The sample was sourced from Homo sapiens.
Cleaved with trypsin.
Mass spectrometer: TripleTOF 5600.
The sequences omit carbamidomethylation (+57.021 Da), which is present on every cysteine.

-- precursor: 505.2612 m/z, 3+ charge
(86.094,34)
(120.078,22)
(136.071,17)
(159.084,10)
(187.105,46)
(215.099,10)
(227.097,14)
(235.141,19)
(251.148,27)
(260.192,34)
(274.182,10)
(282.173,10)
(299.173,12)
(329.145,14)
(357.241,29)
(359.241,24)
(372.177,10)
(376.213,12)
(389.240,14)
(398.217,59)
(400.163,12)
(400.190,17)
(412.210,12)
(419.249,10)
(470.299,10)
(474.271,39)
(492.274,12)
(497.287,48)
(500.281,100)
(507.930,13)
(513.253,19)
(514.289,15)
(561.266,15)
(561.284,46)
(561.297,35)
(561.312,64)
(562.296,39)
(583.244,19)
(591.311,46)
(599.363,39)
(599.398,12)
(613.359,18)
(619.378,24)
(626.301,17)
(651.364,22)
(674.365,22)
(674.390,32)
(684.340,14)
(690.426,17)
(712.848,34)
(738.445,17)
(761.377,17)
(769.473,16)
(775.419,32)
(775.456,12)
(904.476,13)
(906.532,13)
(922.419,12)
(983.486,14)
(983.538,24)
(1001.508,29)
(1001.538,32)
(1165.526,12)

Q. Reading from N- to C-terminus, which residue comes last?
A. R, that is, arginine.

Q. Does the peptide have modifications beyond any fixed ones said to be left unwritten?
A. No, nothing to report.

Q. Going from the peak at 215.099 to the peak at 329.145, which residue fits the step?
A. The distance between the peaks is 114.046, which fits the residue mass of asparagine (N), 114.043.

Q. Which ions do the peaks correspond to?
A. y3 +ALR (359.241) | y4 +D (474.271) | y5 +S (561.297) | y6 +L (674.390) | y7 +T (775.419) | y8 +E (904.476) | y9 +P (1001.538) | b2 +DV (215.099) | b3 +N (329.145) | b4 +A (400.190) | a2 (187.105) | internal NAL (299.173) | Imm-L/I (86.094)

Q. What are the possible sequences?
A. DVNALPETLSDALR
Match confidence: 0.99